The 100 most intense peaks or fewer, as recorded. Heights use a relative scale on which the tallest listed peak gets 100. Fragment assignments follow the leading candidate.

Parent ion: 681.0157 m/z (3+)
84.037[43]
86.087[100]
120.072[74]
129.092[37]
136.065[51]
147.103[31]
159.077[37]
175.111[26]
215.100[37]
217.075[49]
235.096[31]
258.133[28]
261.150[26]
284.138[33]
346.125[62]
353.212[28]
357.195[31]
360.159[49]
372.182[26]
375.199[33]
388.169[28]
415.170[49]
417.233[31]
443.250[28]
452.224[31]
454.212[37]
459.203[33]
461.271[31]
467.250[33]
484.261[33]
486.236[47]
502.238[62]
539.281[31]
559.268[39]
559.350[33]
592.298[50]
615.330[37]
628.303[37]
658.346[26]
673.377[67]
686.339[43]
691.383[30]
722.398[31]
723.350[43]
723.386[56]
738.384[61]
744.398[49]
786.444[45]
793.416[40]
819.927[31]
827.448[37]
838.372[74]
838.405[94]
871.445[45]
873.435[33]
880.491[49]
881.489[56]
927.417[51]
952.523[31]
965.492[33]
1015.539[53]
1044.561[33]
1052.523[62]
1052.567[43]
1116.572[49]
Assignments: 346.13: b(3), 459.20: b(4), 461.27: y(4), 559.27: y(5)-NH3, 686.34: b(7), 838.41: y(7), 1052.52: y(9)
Best hit: TDEIGVAFGVTIDFDTVNK
Confidence in the match: fairly confident
Formula: C91H141N21O32
Precursor error: +9.8 ppm
Matched intensity: 13%
Bond coverage: 6 of 18
Protein's organism: Homo sapiens
Order taken from the database: T1-E3, G5-A7, F8-V10, T11-I12, D13-D15, T16-K19

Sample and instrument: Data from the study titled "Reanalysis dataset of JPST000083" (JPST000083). Source organism: Homo sapiens. Sample details: strain: 414C2 induced pluripotent stem cell line; material: cells. The digesting enzyme was trypsin. Which instrument? TripleTOF 5600.